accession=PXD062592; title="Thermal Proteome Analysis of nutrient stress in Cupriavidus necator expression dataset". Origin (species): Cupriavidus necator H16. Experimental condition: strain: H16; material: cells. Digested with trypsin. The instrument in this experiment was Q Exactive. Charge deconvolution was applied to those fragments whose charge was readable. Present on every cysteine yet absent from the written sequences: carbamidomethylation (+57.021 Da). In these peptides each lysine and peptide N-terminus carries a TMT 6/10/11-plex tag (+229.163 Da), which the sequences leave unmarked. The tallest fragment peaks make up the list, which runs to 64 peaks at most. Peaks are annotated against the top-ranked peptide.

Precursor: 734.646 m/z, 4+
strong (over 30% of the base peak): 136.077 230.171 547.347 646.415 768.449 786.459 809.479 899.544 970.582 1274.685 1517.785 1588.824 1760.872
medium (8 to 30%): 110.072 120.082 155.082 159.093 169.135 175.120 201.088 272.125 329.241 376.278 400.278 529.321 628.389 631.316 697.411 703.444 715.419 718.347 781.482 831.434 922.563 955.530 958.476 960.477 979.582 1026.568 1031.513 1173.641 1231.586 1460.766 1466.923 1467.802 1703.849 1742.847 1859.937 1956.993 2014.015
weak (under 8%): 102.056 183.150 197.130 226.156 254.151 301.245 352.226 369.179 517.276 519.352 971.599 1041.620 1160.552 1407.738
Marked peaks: imm(H) = 110.072, imm(F) = 120.082, imm(Y) = 136.077, int GP = 155.082, imm(W) = 159.093, int PV-28 = 169.135, int PV = 197.130, whole tag = 230.171, int GPV = 254.151, int VGD = 272.125, a1 = 301.245, b1 = 329.241, y4^2+ = 352.226, int PVGD = 369.179, y1 = 376.278, b2 = 400.278, a3 = 519.352, b3 = 547.347, b4 = 646.415, y4 = 703.444, a5 = 781.482, b5 = 809.479, b6 = 922.563, y6 = 955.530, b7 = 979.582, y7 = 1026.568, y8 = 1173.641, y9 = 1274.685, y10 = 1460.766, y11 = 1517.785, y12 = 1588.824, y13 = 1703.849, y14 = 1760.872, y15 = 1859.937, y16 = 1956.993, y17 = 2014.015
Potential peptides:
#1 VAFVYIGPVGDAGWTFAHDNGRK (confidence 99%)
Modified residues: only the fixed ones; Molecular formula: C131[13C]8H205N33[15N]2O35; Theoretical neutral mass: 2934.5546 Da; Backbone bonds with an ion: 19 of 22; Order not shown by the fragments: H18-D19, N20-R22